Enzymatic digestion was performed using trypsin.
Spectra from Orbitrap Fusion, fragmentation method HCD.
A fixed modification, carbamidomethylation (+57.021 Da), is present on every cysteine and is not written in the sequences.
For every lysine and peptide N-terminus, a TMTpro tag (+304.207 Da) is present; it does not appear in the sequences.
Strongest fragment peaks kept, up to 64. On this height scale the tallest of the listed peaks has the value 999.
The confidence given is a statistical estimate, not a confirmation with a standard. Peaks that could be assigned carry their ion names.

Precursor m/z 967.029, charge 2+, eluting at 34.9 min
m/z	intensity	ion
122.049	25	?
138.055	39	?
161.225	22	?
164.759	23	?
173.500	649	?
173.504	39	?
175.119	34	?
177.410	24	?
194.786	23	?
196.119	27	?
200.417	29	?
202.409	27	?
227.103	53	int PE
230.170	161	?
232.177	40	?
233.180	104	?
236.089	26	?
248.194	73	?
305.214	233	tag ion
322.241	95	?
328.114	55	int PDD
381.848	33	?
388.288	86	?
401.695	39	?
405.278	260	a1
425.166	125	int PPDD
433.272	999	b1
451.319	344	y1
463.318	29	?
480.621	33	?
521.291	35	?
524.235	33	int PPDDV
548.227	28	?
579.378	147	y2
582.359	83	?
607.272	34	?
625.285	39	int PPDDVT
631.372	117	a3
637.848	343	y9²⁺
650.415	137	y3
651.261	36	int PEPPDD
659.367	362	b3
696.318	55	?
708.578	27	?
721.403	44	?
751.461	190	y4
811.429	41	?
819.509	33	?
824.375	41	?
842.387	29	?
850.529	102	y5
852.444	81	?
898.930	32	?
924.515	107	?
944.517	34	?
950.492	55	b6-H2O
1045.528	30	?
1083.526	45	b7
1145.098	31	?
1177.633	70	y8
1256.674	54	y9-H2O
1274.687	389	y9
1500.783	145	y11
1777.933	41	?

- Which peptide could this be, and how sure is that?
  - QPEPPDDVTAQK [0.99]

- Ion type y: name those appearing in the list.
  y1, y2, y3, y4, y5, y8, y9 and y11.

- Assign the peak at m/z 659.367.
  The ion b3 accounts for m/z 659.367: the first 3 residues (QPE), charge 1+.

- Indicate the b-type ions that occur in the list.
  b1, b3 and b7.